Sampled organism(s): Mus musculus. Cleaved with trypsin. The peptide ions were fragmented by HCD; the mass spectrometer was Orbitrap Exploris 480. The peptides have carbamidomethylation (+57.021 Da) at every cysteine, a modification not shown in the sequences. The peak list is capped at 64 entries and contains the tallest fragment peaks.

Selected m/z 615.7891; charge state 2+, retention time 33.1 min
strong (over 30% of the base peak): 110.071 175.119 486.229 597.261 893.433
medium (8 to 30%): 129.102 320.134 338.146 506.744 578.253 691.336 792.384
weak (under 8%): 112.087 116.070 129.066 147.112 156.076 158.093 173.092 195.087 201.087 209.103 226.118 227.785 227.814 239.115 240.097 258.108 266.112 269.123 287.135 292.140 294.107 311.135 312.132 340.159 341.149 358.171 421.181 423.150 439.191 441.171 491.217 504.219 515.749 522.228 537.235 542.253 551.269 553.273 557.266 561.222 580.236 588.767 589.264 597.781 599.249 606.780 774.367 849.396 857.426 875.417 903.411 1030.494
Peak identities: 175.119 y1 +R, 491.217 y4 +SND, 578.253 y5 +S, 691.336 y6 +I, 792.384 y7 +T, 893.433 y8 +T, 1030.494 y9 +H, 515.749 y9²⁺, 551.269 y10²⁺ +A, 201.087 b2 +EA, 338.146 b3 +H, 439.191 b4 +T, 158.093 y1-NH3, 561.222 y5-NH3, 774.367 y7-H2O, 875.417 y8-H2O, 506.744 y9-H2O²⁺, 320.134 b3-H2O, 421.181 b4-H2O, 522.228 b5-H2O, 173.092 a2, 606.780 prec-H2O²⁺, 209.103 int. AH, 239.115 int. HT, 340.159 int. HTT, 110.071 immonium H, 112.087 immonium R-NH3
Peptide call: EAHTTISSNDR (0.99)
Elemental formula: C48H79N17O21; Calculated mass: 1229.5636 Da; Precursor mass error: +0.0 ppm; Backbone bonds with an ion: 8 of 10; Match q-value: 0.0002; Source protein: Endoplasmic reticulum aminopeptidase 1 (Erap1, Q9EQH2); Protein's organism: Mus musculus; Measured neutral mass: 1229.564 Da; Order taken from the database: S8-D10